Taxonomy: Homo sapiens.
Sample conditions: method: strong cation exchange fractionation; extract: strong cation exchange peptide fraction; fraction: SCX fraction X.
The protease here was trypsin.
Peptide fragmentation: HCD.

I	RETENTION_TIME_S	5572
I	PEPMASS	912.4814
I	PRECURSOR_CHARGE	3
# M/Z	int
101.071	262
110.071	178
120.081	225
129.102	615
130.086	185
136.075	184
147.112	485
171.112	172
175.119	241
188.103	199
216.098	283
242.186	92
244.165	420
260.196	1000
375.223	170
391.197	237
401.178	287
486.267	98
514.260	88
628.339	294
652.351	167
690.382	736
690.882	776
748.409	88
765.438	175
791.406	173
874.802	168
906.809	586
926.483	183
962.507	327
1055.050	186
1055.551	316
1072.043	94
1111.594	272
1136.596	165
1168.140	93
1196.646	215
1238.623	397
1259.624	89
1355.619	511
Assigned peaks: 147.112 [y1 +K]; 260.196 [y2 +L]; 375.223 [y3 +D]; 1259.624 [y11]; 926.483 [y16^2]; 1055.050 [y18^2 +KE]; 1111.594 [y19^2 +L]; 1168.140 [y20^2 +I]; 1196.646 [y21^2 +G]; 216.098 [b2 +NT]; 401.178 [b4 +QG]; 514.260 [b5 +I]; 1238.623 [b22^2]; 129.102 [y1-H2O]; 130.086 [y1-NH3]; 242.186 [y2-H2O]; 188.103 [a2]; 486.267 [a5]; 906.809 [parent-NH3^3]; 171.112 [internal-GI]; 101.071 [Q immonium]; 110.071 [H immonium]; 1055.551 [y18^2 iso1]
Assignment: NTQGILKETQLHLDDALRGQEDLK
Reliability: 0.90
Formula: C116H195N35O41 | Precursor error: -0.9 ppm | Matched intensity: 56% | Taxon: Homo sapiens